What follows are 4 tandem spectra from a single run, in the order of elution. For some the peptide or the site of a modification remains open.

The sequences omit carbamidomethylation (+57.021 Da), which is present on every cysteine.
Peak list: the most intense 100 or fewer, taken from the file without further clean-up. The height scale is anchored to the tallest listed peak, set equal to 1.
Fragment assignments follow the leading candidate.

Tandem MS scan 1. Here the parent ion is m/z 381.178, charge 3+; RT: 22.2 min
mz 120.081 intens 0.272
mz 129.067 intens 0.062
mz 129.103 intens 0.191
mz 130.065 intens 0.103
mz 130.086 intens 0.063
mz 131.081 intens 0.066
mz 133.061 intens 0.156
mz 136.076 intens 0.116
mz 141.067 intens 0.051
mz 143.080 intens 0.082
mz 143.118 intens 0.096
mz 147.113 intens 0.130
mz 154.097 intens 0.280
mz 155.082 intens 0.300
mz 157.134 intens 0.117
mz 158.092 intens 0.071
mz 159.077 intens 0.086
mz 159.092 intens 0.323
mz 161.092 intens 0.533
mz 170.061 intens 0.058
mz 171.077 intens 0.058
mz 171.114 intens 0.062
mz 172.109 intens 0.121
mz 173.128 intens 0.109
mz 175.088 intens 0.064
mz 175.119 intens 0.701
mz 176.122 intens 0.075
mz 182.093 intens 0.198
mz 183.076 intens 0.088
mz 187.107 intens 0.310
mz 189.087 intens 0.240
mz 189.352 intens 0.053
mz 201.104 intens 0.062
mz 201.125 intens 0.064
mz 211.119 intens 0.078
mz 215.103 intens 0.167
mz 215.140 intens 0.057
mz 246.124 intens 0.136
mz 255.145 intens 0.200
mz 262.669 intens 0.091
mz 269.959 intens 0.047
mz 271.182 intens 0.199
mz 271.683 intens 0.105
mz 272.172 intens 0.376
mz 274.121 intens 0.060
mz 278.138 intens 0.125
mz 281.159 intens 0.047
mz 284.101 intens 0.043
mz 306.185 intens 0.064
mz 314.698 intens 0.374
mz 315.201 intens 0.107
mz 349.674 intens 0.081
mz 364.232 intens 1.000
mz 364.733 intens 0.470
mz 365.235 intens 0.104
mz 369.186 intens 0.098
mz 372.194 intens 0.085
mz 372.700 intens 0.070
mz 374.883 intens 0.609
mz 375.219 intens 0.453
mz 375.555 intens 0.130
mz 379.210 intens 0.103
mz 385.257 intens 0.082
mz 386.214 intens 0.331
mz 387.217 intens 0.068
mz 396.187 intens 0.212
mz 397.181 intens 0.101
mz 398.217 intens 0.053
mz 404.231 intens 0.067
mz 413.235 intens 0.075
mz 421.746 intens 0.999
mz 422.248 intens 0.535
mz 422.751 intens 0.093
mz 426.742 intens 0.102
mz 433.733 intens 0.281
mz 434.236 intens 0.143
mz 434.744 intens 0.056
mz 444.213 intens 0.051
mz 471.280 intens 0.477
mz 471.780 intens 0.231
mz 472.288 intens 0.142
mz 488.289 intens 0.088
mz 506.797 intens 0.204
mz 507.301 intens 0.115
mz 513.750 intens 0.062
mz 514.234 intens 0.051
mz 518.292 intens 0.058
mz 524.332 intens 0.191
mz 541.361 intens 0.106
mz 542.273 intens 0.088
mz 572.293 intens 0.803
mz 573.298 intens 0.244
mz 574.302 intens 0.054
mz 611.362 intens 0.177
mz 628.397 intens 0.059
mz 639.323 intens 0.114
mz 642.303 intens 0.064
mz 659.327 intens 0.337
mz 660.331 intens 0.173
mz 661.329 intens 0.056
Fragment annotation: 175.119 = y1; 433.733 = y7++; 120.081 = imm F; 434.236 = y7++ 13C; 136.076 = imm Y; 639.323 = y5; 379.210 = y3; 542.273 = y4; 176.122 = y1 13C; 158.092 = y1-NH3; 513.750 = y8++; 398.217 = y6++
Top candidate: DCARPYGFR, 90%
Matched intensity: 12% | Stretches of unproven order: G7-F8

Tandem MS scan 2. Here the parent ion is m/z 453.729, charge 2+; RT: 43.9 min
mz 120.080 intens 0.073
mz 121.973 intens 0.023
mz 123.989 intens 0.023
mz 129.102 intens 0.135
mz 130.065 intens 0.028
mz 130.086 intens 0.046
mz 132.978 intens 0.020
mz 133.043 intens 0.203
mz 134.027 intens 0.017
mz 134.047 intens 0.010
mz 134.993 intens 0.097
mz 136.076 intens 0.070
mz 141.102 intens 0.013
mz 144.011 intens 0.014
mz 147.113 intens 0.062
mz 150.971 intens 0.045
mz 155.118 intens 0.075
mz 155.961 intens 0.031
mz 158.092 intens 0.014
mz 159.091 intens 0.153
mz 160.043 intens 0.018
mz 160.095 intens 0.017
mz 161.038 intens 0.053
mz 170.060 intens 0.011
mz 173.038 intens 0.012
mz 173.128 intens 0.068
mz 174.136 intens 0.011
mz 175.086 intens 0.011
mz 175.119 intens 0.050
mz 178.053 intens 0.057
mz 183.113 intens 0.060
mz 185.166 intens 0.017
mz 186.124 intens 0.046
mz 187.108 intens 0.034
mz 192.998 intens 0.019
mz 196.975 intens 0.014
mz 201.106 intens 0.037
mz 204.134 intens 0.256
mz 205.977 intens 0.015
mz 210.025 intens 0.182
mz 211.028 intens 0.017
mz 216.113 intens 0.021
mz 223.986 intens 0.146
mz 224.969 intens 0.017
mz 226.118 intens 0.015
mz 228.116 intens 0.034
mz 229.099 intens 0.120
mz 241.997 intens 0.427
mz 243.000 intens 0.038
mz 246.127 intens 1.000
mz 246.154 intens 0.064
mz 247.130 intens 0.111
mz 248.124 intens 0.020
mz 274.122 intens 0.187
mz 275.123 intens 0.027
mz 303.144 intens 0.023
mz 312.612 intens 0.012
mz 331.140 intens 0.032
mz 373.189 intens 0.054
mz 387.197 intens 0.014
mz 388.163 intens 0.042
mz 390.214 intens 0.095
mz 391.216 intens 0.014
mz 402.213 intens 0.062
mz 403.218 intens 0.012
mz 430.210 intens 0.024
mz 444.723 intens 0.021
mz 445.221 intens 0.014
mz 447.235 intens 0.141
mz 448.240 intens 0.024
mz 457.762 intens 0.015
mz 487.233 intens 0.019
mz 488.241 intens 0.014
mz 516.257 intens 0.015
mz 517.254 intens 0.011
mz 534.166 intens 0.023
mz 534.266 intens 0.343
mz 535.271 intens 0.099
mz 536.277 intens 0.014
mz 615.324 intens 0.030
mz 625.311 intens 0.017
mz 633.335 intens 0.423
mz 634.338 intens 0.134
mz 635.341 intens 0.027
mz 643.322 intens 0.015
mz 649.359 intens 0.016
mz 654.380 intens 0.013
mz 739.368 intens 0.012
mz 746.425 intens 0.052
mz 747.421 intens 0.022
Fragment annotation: 246.127 = a2; 633.335 = y6; 534.266 = y5; 204.134 = y2; 133.043 = a1; 274.122 = b2; 159.091 = imm W; 447.235 = y4; 129.102 = y1-H2O; 634.338 = y6 13C; 247.130 = a2 13C; 535.271 = y5 13C; 390.214 = y3; 147.113 = y1; 373.189 = b3; 746.425 = y7; 130.086 = y1-NH3; 186.124 = y2-H2O; 388.163 = int SGWG; 187.108 = y2-NH3; 331.140 = int SGW; 615.324 = y6-H2O; 275.123 = b2 13C; 635.341 = y6 13C2; 448.240 = y4 13C; 430.210 = y4-NH3; 444.723 = p-H2O++; 160.095 = imm W 13C; 516.257 = y5-H2O; 391.216 = y3 13C; 445.221 = p-H2O++ 13C; 536.277 = y5 13C2; 134.047 = a1 13C
Top candidate: CIVSGWGK, 50%; CLVSGWGK, 50%
These differ only by I and L, which have the same mass.

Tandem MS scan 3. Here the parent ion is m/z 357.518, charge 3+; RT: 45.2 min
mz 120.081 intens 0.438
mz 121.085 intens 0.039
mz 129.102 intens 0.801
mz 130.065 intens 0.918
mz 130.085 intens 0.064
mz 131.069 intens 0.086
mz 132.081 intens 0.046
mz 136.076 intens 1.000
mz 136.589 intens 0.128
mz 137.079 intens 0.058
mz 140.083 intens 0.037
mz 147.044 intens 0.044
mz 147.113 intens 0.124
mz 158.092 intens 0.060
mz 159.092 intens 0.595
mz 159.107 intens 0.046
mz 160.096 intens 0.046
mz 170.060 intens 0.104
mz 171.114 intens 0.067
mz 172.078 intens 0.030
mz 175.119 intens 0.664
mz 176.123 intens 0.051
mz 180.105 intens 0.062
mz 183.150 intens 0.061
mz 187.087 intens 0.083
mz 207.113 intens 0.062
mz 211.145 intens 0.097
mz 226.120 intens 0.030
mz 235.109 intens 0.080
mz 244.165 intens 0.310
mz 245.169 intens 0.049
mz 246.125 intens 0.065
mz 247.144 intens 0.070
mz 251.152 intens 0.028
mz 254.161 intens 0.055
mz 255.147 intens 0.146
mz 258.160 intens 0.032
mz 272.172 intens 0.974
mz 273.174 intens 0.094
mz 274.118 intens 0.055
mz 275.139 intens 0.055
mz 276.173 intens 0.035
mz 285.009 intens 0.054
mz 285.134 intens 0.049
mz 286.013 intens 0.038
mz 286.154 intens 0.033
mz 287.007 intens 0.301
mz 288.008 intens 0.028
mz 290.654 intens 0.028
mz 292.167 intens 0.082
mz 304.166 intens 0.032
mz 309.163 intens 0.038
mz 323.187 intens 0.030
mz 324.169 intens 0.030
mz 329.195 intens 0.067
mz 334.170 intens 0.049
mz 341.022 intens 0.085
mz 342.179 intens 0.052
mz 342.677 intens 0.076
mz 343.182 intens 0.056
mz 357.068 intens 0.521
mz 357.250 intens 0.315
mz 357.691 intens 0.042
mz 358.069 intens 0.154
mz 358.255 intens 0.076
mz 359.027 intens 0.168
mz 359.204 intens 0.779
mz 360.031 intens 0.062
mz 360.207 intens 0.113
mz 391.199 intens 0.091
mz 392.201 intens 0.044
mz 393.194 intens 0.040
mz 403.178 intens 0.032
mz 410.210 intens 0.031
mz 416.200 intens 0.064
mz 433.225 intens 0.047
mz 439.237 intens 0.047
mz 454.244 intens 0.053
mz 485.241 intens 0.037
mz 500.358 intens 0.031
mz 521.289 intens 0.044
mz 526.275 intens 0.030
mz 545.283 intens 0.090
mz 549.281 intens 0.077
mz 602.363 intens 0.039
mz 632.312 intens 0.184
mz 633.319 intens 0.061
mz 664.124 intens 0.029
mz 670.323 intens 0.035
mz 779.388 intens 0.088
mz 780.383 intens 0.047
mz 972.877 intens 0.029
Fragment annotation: 136.076 = imm Y; 272.172 = y2; 359.204 = y3; 175.119 = y1; 159.092 = imm W; 120.081 = imm F; 632.312 = y5; 255.147 = y2-NH3; 136.589 = y2++; 360.207 = y3 13C; 273.174 = y2 13C; 545.283 = y4; 779.388 = y6; 292.167 = b2; 235.109 = int FS; 549.281 = int KFSW; 246.125 = int SW-CO; 207.113 = int FS-CO; 180.105 = y3++; 633.319 = y5 13C; 158.092 = y1-NH3; 137.079 = imm Y 13C; 254.161 = y2-H2O; 275.139 = b2-NH3; 274.118 = int SW; 454.244 = y7++; 342.179 = y3-NH3; 176.123 = y1 13C; 439.237 = b3; 160.096 = imm W 13C; 121.085 = imm F 13C; 276.173 = int KF; 526.275 = b4
Top candidate: YKFSWSPR, 99%
Matched intensity: 51% | Stretches of unproven order: none

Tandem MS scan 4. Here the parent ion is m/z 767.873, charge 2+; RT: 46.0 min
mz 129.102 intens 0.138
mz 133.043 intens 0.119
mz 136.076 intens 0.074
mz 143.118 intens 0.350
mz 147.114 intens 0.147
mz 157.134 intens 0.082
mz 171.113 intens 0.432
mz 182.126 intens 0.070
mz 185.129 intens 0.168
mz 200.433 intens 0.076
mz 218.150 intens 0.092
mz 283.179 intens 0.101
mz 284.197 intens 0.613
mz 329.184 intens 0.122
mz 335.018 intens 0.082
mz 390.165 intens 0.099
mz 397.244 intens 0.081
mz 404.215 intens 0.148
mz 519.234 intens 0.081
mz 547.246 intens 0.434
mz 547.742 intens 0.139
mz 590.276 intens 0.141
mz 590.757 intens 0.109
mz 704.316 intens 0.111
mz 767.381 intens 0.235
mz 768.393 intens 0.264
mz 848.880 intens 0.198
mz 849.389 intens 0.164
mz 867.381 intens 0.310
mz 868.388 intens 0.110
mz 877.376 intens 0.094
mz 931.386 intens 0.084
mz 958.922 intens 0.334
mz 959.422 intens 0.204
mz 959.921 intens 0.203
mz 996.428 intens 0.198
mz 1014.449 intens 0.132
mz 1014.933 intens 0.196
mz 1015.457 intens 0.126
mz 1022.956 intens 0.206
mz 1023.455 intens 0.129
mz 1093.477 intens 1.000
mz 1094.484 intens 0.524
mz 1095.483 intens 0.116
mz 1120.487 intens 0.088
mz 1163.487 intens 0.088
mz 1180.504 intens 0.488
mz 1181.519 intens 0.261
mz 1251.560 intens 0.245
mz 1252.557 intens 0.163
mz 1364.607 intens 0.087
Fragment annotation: 1093.477 = y10; 284.197 = b3; 1094.484 = y10 13C; 1180.504 = y11; 547.246 = y10++; 171.113 = b2; 143.118 = a2; 867.381 = y8; 1251.560 = y12; 996.428 = y9; 185.129 = int LA; 1252.557 = y12 13C; 404.215 = y4; 147.114 = y1; 590.276 = y6; 129.102 = y1-H2O; 329.184 = y3-H2O; 1095.483 = y10 13C2; 704.316 = y7; 868.388 = y8 13C; 590.757 = y11++; 390.165 = int PEY; 218.150 = y2; 1163.487 = y11-NH3; 1364.607 = y13; 157.134 = int LA-CO; 519.234 = y5; 136.076 = imm Y
Top candidate: GILASPEYNADGEAK, 99%
Matched intensity: 65% | Stretches of unproven order: G1-I2, G12-E13

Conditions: Protease: trypsin. The spectra were recorded on Q Exactive HF.